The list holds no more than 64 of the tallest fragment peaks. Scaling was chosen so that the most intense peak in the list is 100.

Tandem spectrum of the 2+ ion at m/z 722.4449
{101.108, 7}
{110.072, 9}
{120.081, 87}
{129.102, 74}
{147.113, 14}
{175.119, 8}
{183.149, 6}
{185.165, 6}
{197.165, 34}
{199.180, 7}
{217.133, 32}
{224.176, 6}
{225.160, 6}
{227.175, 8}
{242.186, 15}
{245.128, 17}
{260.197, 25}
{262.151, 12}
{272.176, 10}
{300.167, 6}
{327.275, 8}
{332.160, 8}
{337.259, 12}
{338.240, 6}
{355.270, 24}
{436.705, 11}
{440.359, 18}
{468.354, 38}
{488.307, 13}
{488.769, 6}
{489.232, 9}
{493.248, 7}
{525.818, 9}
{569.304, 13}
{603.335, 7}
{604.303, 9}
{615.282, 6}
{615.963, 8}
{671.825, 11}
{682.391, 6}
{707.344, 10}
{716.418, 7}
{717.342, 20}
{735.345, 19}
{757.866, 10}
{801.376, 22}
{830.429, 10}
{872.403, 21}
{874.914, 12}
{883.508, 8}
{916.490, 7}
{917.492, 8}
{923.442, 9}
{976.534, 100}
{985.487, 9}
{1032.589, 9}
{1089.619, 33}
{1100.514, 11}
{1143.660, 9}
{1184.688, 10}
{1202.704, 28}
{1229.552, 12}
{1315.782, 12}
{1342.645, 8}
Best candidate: KLILPYLDLDLK - 0.50; else KLILPYLDIDLK - 0.50
Leucine and isoleucine cannot be told apart here.
Observed mass: 1442.875 Da
Identified fragments for the leading candidate: 101.108 [a1]; 129.102 [y1-H2O]; 147.113 [y1]; 224.176 [b2-H2O]; 225.160 [b2-NH3]; 242.186 [b2]; 260.197 [y2]; 327.275 [a3]; 337.259 [b3-H2O]; 338.240 [b3-NH3]; 355.270 [b3]; 440.359 [a4]; 468.354 [b4]; 488.307 [y4]; 488.769 [y8^2]; 489.232 [internal PYLD]; 603.335 [y5]; 716.418 [y6]; 717.342 [internal PYLDLD]; 976.534 [y8]; 1089.619 [y9]; 1184.688 [b10]; 1202.704 [y10]; 1315.782 [y11]
Likely interfering peptide: GDFPFSTALEDIHMNVESR (3+), giving 175.119 [y1]; 262.151 [y2]; 604.303 [y5]; 735.345 [y6]; 872.403 [y7]; 985.487 [y8]; 1100.514 [y9]; 1229.552 [y10]; 1342.645 [y11]

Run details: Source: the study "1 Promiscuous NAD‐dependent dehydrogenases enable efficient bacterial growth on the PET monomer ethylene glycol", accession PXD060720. The analysed material came from Paracoccus denitrificans SD1. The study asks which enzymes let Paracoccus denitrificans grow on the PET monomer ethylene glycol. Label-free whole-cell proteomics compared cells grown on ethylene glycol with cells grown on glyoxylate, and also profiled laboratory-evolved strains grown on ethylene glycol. Sample details: material: cells. The proteins were cleaved with trypsin. Acquisition: HCD on Orbitrap Exploris 480.